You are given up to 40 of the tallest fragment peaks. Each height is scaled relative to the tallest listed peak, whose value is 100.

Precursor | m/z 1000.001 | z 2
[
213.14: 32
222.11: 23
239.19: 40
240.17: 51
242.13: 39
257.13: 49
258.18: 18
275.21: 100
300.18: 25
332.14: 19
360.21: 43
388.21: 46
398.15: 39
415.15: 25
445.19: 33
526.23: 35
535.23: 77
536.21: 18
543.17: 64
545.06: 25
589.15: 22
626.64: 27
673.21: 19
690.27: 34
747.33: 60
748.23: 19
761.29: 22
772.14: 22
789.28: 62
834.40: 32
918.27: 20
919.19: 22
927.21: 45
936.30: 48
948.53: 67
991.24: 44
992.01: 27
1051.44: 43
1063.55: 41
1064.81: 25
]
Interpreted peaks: 275.21: y2 +KK | 388.21: y3 +L | 535.23: y4 +F | 747.33: y6 +PD | 834.40: y7 +S | 948.53: y8 +N | 1063.55: y9 +D | 257.13: b2 +KQ | 543.17: b5 +GND | 690.27: b6 +F | 789.28: b7 +V | 936.30: b8 +F | 1051.44: b9 +D | 626.64: b11++ +NS | 673.21: b6-NH3 | 772.14: b7-NH3 | 761.29: a7 | 526.23: b9++ or b5-NH3 | 991.24: precursor-H2O++ | 536.21: y4 iso1 | 748.23: y6 iso1
Top candidate: KQGNDFVFDNSPDFLKK
How sure: 99%
Elemental formula: C91H135N23O28
Cleavages seen: 11 of 16
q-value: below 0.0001
Species: Bacillus subtilis
Neutral mass: 1997.987 Da

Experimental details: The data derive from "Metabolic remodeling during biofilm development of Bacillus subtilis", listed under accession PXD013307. The sample derives from Bacillus subtilis subsp. subtilis NCIB 3610 = ATCC 6051 = DSM 10. Sample conditions: strain: NCIB 3610; material: pellicle biofilm cells; time: 32 h. Cleaved with trypsin. The peptide ions were fragmented by HCD. Fragment m/z values are accurate only to about 0.5.